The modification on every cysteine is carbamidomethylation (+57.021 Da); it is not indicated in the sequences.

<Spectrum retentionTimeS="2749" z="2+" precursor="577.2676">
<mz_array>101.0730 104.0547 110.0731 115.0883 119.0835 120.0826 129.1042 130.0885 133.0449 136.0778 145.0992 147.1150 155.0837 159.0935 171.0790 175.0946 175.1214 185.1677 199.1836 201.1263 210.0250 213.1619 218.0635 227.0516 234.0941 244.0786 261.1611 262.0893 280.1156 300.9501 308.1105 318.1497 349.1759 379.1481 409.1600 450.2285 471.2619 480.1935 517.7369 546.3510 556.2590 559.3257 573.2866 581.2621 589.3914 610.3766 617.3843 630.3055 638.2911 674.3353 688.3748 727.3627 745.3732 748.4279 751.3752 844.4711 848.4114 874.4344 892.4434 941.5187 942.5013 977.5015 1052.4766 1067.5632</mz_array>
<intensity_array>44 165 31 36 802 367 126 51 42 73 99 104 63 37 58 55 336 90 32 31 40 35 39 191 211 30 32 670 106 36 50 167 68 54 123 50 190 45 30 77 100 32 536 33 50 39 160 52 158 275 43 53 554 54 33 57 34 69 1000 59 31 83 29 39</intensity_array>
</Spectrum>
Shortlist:
- TCFATPWDR (near certain)
Mods: only the fixed ones | Theoretical neutral mass: 1152.5022 Da | Mass error: +16.0 ppm | Matched intensity: 56% | Source protein: Ribosomal protein S18 alanine N-acetyltransferase (rimI, A0A2X0QX38) | Protein positions: 24-32 | Taxon: Brochothrix thermosphacta | Observed mass: 1152.521 Da | Stretches of unproven order: P6-D8
Assigned peaks: 120.0826 F immonium | 133.0449 C(cam) immonium | 159.0935 W immonium | 175.1214 y1 | 234.0941 a2 | 244.0786 b2-H2O | 262.0893 b2 | 280.1156 CF-CO internal | 308.1105 CF internal | 379.1481 CFA internal | 409.1600 b3 | 480.1935 b4 | 517.7369 y8-H2O^2+ | 556.2590 y4-NH3 | 573.2866 y4 | 674.3353 y5 | 727.3627 y6-H2O | 745.3732 y6 | 874.4344 y7-H2O | 892.4434 y7 | 1052.4766 y8

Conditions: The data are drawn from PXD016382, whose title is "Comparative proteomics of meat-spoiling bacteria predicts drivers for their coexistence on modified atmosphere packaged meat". The sample: material: bacterial cells; medium: meat simulation medium; time: exponential growth phase. Proteins were digested with trypsin. Which instrument and fragmentation? Q Exactive HF-X and HCD.